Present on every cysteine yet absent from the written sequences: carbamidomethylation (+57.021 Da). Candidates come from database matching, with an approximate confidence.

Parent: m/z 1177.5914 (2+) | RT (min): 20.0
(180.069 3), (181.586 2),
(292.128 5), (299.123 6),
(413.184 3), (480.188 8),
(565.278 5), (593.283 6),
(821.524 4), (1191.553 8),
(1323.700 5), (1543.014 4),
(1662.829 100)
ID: MYQGIVPIEMLQFDISNLKD, probability 0.60
Ion assignments:
(180.069 3) = ?, (181.586 2) = ?,
(292.128 5) = internal YQ, (299.123 6) = ?,
(413.184 3) = ?, (480.188 8) = b4,
(565.278 5) = a5, (593.283 6) = b5,
(821.524 4) = ?, (1191.553 8) = ?,
(1323.700 5) = ?, (1543.014 4) = ?,
(1662.829 100) = y14

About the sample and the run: Experimental condition: organism: Helicobacter pylori. Digestion was done with trypsin.